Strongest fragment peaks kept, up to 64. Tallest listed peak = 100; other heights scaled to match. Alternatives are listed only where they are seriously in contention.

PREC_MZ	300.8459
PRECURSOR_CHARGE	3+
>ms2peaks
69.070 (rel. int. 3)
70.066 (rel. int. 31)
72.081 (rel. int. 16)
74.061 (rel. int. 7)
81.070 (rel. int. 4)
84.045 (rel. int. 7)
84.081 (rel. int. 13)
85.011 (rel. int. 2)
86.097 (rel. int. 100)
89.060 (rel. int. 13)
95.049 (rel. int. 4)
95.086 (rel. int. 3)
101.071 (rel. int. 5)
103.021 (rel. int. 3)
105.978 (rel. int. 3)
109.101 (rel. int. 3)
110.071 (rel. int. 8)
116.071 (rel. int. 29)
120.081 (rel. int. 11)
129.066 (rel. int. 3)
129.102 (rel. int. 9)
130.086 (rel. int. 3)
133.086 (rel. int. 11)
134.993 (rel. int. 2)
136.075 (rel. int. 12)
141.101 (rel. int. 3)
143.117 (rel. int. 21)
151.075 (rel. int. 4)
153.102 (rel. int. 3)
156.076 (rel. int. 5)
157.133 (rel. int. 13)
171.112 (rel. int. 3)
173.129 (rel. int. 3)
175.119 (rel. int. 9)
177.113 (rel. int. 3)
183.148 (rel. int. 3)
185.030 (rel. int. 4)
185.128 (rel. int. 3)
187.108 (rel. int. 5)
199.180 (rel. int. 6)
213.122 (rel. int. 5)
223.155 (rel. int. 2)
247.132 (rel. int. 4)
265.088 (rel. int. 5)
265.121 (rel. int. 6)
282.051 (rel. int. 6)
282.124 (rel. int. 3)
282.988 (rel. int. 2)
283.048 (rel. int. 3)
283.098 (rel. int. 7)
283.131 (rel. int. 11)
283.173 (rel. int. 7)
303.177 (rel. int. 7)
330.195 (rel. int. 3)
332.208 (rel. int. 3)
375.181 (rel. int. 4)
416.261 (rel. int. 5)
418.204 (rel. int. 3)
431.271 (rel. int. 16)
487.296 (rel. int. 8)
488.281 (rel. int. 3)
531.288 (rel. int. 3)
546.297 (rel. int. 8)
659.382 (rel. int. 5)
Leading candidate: AGLLDQRK
Reliability: medium
Alternatives: none in contention
Neutral mass: 899.516 Da
Fragment ions:
ion	m/z
y1++	74.061
immonium Q-NH3	84.045
immonium K-NH3	84.081
immonium L/I	86.097
a2	101.071
b2	129.066
y1-H2O	129.102
y1-NH3	130.086
y5++	330.195
y3	431.271
y4	546.297
y5	659.382

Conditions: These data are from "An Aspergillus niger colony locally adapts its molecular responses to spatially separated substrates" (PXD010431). Source species: Aspergillus niger. Conditions of this sample: extract: tryptic peptides. The proteins had been digested by trypsin. The data come from Q Exactive.